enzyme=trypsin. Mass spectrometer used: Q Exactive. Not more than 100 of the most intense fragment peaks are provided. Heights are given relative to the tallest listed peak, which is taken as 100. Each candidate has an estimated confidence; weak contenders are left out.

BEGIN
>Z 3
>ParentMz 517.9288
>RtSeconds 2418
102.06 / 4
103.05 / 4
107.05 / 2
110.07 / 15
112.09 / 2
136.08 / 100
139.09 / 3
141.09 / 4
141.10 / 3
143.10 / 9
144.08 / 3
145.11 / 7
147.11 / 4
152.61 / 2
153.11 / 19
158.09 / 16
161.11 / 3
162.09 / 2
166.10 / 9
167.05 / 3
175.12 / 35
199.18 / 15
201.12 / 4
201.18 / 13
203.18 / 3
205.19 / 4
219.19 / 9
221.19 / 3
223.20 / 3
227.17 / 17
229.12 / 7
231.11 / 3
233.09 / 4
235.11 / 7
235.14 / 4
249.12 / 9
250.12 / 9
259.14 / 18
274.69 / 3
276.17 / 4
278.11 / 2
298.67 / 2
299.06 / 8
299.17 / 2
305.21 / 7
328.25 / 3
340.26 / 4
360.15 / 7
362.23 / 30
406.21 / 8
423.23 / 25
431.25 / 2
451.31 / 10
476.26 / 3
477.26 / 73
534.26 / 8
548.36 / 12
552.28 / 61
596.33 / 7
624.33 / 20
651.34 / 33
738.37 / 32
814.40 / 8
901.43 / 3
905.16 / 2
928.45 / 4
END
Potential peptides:
#1 (+304.21)-GN(+0.98)FNYVEFTR, very strong
Chemical formula: C64[13C]7H102N17[15N]O21 | Theoretical neutral mass: 1550.7672 Da | Mass error: -1.7 ppm | Explained intensity: 69% | Backbone bonds with an ion: 9 of 9 | Stretches of unproven order: none
Assignments:
y1 175.12
y2 276.17
y3 423.23
y4 552.28
y5 651.34
y6 814.40
y7 928.45
b1 362.23
b2 477.26
b3 624.33
b4 738.37
b5 901.43
y1-NH3 158.09
y2-NH3 259.14
y3-NH3 406.21
y4-H2O 534.26
a3 596.33
internal VE-CO 201.12
internal VE 229.12
internal FT-H2O 231.11
internal FT 249.12
internal NY-CO 250.12
internal NY 278.11
imm(E) 102.06
imm(R-NH3) 112.09
imm(Y) 136.08